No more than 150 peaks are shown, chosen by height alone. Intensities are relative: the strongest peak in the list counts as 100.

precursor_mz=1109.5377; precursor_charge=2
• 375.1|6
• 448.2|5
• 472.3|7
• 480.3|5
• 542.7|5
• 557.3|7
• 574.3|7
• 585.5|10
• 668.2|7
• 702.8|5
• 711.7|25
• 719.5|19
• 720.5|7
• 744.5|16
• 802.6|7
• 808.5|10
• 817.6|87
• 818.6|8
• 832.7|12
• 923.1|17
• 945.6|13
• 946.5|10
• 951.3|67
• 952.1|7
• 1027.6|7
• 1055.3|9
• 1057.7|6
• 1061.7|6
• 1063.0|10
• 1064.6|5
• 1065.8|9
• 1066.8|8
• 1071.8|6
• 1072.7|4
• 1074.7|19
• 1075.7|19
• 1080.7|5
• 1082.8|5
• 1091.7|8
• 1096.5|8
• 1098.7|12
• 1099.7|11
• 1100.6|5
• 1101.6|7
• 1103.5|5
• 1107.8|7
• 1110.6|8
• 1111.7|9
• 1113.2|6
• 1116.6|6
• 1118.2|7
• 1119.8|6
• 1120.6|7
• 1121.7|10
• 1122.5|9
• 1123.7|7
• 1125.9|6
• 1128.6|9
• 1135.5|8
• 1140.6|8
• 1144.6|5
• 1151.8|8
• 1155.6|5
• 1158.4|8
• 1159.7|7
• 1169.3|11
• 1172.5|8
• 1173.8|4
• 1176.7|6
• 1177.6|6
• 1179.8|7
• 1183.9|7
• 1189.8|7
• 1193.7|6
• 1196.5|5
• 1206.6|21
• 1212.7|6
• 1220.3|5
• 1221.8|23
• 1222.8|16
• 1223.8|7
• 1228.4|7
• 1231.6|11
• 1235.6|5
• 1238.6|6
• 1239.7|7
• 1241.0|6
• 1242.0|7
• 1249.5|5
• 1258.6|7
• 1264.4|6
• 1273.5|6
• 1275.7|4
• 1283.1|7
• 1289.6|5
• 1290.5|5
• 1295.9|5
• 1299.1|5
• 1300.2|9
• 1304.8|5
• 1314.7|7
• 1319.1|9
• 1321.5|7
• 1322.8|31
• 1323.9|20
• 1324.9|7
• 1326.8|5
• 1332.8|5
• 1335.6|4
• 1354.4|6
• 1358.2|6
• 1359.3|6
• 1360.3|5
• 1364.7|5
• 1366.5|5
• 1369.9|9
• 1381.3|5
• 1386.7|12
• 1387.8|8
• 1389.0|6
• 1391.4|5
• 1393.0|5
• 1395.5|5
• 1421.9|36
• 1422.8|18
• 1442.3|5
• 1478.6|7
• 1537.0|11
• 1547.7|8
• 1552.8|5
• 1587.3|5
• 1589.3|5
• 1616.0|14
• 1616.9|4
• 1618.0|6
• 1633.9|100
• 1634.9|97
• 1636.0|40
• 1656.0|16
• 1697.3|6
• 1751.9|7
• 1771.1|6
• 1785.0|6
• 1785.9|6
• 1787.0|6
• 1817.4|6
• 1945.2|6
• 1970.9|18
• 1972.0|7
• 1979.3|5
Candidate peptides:
* [+27.9949]-C[+57.0215]EGPIPDVTFELLREGETK, probability 0.90
Chemical formula: C96H152N24O34S
Monoisotopic mass: 2217.0623 Da
Precursor error: -0.7 ppm
Share of listed intensity explained: 47%
Bond coverage: 14 of 18
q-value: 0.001
From protein: Alpha-1B-glycoprotein (A1BG, P04217)
Measured neutral mass: 2217.061 Da
Order not fixed by the main ion series: C1-E2, G3-P4, G16-E17, T18-K19
Matched peaks:
472.3 → b4
557.3 → a5
585.5 → b5
711.7 → y12 2+
719.5 → y6
720.5 → y6 iso1
808.5 → y14-H2O 2+
817.6 → y14 2+
832.7 → y7
945.6 → y8
946.5 → y8 iso1
951.3 → y17 2+
1057.7 → y9-NH3
1074.7 → y9
1144.6 → b10
1221.8 → y10
1222.8 → y10 iso1
1304.8 → y11-H2O
1322.8 → y11
1323.9 → y11 iso1
1386.7 → b12
1387.8 → b12 iso1
1421.9 → y12
1422.8 → y12 iso1
1537.0 → y13
1616.0 → y14-H2O
1633.9 → y14
1634.9 → y14 iso1
1656.0 → b14
1785.0 → b15
1785.9 → b15 iso1
1970.9 → b17
1972.0 → b17 iso1

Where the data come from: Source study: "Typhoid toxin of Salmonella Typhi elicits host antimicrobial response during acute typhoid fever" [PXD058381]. Organism: Homo sapiens. Experimental condition: material: blood plasma, immunodepleted of 14 abundant proteins. The protease used was trypsin. Spectra from LTQ Orbitrap Elite, fragmentation method CID. Fragment masses are of low resolution, good to about 0.5 m/z.